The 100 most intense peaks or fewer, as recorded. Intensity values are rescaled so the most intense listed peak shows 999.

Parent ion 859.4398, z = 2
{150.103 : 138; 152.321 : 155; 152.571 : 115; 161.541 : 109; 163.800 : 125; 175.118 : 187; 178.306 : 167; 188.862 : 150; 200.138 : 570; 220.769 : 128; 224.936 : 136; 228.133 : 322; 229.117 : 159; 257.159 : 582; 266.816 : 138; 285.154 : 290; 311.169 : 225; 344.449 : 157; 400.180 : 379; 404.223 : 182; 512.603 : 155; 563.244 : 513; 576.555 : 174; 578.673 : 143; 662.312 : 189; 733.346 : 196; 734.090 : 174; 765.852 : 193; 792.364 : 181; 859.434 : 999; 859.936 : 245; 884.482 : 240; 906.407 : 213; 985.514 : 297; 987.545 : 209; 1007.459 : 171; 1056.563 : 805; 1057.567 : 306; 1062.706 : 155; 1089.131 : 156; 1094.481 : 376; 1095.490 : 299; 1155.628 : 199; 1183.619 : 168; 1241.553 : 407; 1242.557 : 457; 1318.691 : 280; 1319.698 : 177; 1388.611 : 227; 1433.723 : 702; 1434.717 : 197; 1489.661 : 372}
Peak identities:
mz,ion
884.482,y_8
1056.563,y_10
1155.628,y_11
1318.691,y_12
1433.723,y_13
285.154,b_2
400.180,b_3
563.244,b_4
662.312,b_5
733.346,b_6
257.159,a_2
859.434,precursor++
859.936,precursor++ 13C
1057.567,y_10 13C
1319.698,y_12 13C
1434.717,y_13 13C
Best match: [Carbamidomethyl]-NLDYVATSIHEAVTK, outside chance, 35%

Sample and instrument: The sample under study is from Homo sapiens. Exploratory study of the proteome of neuromelanin granules and the surrounding substantia nigra tissue, isolated by laser microdissection from post-mortem brains of dementia with Lewy bodies cases and healthy controls. Global label-free data-dependent proteomics was validated by targeted parallel reaction monitoring. Digestion enzyme: trypsin. The fragmentation method was HCD, and the measurements were made on Orbitrap Fusion Lumos.